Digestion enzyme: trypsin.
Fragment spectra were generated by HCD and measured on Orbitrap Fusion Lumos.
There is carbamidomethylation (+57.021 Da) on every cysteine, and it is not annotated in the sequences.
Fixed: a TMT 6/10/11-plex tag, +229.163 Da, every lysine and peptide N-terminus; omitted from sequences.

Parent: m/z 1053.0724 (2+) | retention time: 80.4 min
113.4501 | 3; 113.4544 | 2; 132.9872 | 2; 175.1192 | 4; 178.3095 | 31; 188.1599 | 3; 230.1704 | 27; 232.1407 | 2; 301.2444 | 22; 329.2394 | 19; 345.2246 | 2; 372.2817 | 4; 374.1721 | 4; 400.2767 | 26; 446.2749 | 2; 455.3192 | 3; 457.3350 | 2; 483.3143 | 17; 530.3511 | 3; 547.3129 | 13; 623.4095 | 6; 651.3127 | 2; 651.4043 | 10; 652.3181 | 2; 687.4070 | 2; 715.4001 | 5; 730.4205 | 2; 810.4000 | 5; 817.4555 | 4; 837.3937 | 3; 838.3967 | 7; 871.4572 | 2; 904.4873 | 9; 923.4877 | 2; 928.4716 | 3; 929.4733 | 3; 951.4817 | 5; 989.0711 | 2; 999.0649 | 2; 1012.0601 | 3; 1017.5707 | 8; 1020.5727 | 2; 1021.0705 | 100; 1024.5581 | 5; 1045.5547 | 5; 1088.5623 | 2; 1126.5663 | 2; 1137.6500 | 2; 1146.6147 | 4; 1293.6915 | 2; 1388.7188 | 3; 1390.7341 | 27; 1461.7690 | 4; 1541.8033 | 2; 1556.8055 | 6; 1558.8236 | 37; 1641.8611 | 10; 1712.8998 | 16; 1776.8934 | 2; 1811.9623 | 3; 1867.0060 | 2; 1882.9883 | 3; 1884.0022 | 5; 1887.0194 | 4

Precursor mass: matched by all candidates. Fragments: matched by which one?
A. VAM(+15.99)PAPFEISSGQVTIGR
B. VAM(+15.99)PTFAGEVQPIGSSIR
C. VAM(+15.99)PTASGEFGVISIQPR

A, that is, VAM(+15.99)PAPFEISSGQVTIGR.

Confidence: almost certain
Marked peaks: [(175.12, "y1"), (230.17, "tag ion"), (232.14, "y2"), (301.24, "a1"), (329.24, "b1"), (345.22, "y3"), (372.28, "a2"), (374.17, "internal-PFE"), (400.28, "b2"), (446.27, "y4"), (483.31, "b3-CH4SO"), (547.31, "b3"), (651.40, "b5-CH4SO"), (687.41, "a5"), (715.40, "b5"), (730.42, "y7"), (817.46, "y8"), (904.49, "y9"), (1017.57, "y10"), (1021.07, "parent-CH4SO 2+"), (1088.56, "b8"), (1137.65, "b9-CH4SO"), (1146.61, "y11"), (1293.69, "y12"), (1390.73, "y13"), (1461.77, "y14"), (1541.80, "y15-NH3"), (1558.82, "y15"), (1641.86, "b14-H2O"), (1712.90, "y17-CH4SO"), (1776.89, "y17")]